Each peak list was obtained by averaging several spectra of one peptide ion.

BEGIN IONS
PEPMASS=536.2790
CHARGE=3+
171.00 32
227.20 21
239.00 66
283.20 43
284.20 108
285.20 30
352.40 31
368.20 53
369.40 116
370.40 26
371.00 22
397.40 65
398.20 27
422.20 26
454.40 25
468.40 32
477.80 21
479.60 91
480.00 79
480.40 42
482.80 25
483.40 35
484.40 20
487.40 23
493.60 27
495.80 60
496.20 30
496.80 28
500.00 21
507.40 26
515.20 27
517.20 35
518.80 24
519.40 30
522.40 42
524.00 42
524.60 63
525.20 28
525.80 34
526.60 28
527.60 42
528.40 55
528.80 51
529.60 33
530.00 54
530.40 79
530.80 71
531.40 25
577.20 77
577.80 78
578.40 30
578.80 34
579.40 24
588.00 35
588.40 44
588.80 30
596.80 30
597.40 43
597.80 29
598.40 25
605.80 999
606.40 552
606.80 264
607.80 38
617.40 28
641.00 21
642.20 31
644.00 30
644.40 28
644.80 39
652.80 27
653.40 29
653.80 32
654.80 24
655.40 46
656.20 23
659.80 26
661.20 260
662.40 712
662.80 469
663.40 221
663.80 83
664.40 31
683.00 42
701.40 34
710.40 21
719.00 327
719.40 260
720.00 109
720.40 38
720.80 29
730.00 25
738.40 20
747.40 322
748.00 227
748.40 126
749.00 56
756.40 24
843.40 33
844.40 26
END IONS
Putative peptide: LGILGYFSTGDQHAK
Reliability: confident, 99%
Alternative assignments: none close
Modifications: none; Formula: C73H111N19O22; Monoisotopic mass: 1605.8151 Da; Matched intensity: 33%; Bond coverage: 9 of 14; Order taken from the database: G10-K15
Peak assignments: 284.20 is b3, 454.40 is b5, 479.60 is y13(3+), 605.80 is y11(2+), 617.40 is b6, 655.40 is y6, 662.40 is y12(2+), 719.00 is y13(2+), 747.40 is y14(2+), 756.40 is y7, 843.40 is y8

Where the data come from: The sample was taken from Danio rerio. Fragmentation = CID. Fragment masses are of low resolution, good to about 0.5 m/z.